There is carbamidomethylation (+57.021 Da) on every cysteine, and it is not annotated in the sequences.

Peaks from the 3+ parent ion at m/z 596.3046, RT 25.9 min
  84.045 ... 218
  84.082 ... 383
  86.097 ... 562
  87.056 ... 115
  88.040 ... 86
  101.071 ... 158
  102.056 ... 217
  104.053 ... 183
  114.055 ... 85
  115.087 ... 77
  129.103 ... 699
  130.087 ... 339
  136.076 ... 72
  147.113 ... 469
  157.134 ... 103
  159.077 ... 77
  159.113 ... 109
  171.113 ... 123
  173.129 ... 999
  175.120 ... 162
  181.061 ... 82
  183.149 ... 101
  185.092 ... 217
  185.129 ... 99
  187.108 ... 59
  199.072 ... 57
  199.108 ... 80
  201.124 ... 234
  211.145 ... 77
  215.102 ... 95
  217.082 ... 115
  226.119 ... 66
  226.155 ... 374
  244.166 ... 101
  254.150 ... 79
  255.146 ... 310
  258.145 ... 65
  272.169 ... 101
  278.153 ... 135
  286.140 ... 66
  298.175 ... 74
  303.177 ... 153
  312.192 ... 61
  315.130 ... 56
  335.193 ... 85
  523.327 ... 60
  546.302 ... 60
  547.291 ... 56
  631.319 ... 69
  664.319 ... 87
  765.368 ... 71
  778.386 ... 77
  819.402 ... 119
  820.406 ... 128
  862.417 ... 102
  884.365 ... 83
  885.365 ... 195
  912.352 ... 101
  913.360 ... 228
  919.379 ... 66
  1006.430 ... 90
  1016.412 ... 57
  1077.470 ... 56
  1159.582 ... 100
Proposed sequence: SLSDPKPLSPTAEESTK (good)
Mods: none; Calculated mass: 1785.8996 Da; Explained intensity: 49%; Protein: Zinc finger piccolo-type domain-containing protein (BSN, A0ABI7ZKT6); Organism: Felis catus; Observed mass: 1785.892 Da; Residues the ladder does not order: S1-L2, S3-K6, P7-S9, A12-E14, S15-T16
Fragment ions: Imm-E-H2O 84.05, Imm-K-NH3 84.08, Imm-L/I 86.10, Imm-D 88.04, Imm-E 102.06, y1-H2O 129.10, y1-NH3 130.09, y1 147.11, a2 173.13, b2 201.12, int. SPT 286.14, int. PLS 298.18, y3 335.19, int. PKPLS 523.33, y6 664.32, y7 765.37, y8 862.42, y11 1159.58

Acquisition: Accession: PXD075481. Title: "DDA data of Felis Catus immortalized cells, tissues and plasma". Taxonomy: Felis catus. Sample details: material: brain tissue; health: healthy. Protease for the digest: trypsin. The instrument in this experiment was Q Exactive HF; ions were fragmented by HCD.